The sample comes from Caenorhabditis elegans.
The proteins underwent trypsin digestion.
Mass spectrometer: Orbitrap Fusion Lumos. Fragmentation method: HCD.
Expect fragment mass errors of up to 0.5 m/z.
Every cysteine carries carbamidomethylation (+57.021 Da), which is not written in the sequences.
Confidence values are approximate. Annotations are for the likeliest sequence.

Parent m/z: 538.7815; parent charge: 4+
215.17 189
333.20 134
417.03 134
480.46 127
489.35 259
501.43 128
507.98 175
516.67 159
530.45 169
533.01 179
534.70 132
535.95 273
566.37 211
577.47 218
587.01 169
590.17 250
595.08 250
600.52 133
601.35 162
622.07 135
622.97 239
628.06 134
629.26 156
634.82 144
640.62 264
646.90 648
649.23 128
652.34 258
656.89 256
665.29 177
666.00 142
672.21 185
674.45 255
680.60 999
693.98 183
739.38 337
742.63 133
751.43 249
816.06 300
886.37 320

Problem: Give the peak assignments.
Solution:
333.20,y3 +ASR
489.35,y5 +GV
652.34,y6 +Y
739.38,y7 +S
886.37,y8 +F
507.98,y9²⁺ +K
622.07,y11²⁺ +ID
665.29,y12²⁺ +S
816.06,y15²⁺ +ETA
646.90,y18³⁺ +GLH
680.60,y19³⁺ +T
215.17,b2 +LT

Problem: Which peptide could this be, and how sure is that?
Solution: LTGLHETASIDKFSYGVASR [secure, 99%]

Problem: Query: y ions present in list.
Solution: y3, y5, y6, y7, y8, y9, y11, y12, y15, y18 and y19.